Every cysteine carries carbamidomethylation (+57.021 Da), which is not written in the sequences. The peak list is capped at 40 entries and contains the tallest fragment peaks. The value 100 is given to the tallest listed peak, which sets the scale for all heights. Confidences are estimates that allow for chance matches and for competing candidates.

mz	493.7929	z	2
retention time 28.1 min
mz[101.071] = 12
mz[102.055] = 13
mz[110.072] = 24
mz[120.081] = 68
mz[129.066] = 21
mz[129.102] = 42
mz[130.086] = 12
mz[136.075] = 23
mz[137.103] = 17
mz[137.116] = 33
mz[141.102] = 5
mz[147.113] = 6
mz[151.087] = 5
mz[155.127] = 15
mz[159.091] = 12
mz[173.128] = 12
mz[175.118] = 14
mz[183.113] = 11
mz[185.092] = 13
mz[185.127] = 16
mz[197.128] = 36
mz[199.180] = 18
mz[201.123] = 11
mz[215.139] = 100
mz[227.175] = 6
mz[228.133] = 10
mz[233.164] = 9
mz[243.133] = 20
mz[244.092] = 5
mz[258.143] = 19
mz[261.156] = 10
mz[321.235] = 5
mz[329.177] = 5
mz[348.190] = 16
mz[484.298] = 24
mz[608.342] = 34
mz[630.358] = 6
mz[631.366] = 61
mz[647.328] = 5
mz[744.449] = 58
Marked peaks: y1 (155.127), y2 (321.235), y3 (484.298), y4 (631.366), y5 (744.449), b2 (243.133), y1-H2O (137.116), a1 (102.055), a2 (215.139), int IL-CO (199.180), int IL (227.175), int LF-CO (233.164), int LF (261.156), Imm-F (120.081), Imm-Y (136.075)
Peptide: EILFYR(+10)K(+8)
Reliability: confident, 99%
Modifications: a heavy SILAC label on R6 and a heavy SILAC label on K7
Error: -0.3 ppm
Intensity explained: 56%
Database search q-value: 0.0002
Source protein: SWI/SNF-related matrix-associated actin-dependent regulator of chromatin subfamily A member 5 (SMARCA5, O60264)
Position in protein: 788-794
Measured neutral mass: 985.571 Da
Order not shown by the fragments: E1-I2

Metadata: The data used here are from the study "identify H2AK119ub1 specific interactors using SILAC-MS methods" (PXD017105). Sample from Homo sapiens. enzyme=trypsin. MS/MS on Q Exactive, fragmentation by HCD.